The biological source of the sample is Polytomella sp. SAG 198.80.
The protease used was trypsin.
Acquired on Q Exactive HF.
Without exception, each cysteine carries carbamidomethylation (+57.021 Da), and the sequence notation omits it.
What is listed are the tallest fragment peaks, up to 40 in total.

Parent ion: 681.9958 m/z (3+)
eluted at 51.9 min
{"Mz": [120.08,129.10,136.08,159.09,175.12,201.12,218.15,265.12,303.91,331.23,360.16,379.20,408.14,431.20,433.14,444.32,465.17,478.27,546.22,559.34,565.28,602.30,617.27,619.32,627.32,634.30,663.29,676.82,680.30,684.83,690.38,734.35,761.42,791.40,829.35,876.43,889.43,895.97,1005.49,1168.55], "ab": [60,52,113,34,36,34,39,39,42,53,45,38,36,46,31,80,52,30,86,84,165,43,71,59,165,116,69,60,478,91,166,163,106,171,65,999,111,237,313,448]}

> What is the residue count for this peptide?
Length: 17 residues.

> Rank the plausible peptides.
SKYWDPVYEDAMDLIAK
Chance of being right: 99%

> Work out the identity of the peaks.
y1-H2O 129.10 | immonium Y 136.08 | immonium W 159.09 | y2-NH3 201.12 | y2 218.15 | y3 331.23 | internal-MDL 360.16 | b3 379.20 | internal-YED 408.14 | internal-AMDL 431.20 | internal-DAMD 433.14 | y4 444.32 | internal-YWD 465.17 | y5 559.34 | b4 565.28 | b5-NH3 663.29 | b5 680.30 | y6 690.38 | y7 761.42 | b7 876.43 | y9 1005.49 | b9 1168.55

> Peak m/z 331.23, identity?
m/z 331.23, ion y3, the last 3 residues (IAK), charge 1+.